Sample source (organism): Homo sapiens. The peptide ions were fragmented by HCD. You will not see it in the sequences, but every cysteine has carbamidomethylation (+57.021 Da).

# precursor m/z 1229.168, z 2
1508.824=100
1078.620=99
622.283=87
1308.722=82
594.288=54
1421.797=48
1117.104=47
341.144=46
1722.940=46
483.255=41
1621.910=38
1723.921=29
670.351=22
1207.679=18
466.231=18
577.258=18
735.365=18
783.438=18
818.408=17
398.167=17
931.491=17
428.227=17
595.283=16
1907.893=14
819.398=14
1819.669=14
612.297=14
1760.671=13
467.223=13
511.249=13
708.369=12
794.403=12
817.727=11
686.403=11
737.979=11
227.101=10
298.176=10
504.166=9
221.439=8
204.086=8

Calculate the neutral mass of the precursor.
The calculation (m/z − 1.00728) × 2 returns 2456.321 Da.

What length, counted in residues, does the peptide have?
Peptide length = 23 residues.

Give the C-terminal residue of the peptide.
Lysine, symbol K.

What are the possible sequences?
[Gln->pyro-Glu]-QIPENGLTLSLTEPVVILEGHSK 0.99

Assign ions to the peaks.
int PE 227.101, int PEN 341.144, int PENG 398.167, y(4) 428.227, int PENGL 511.249, a(6) 594.288, int PENGLT 612.297, b(6) 622.283, y(6) 670.351, b(7) 735.365, y(7) 783.438, b(8)-H2O 818.408, b(8)-NH3 819.398, b(9)-H2O 931.491, y(10) 1078.620, y(21)²⁺ 1117.104, y(11) 1207.679, y(12) 1308.722, y(13) 1421.797, y(14) 1508.824, y(15) 1621.910, y(16) 1722.940

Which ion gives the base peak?
The peak at m/z 1508.824 is assigned to y(14), which represents the last 14 residues (SLTEPVVILEGHSK), charge 1+.

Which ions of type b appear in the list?
b6 and b7.

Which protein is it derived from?
Coronin-1C (CORO1C, Q9ULV4), residues 109 to 131.

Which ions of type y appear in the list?
y4, y6, y7, y10, y11, y12, y13, y14, y15, y16 and y21.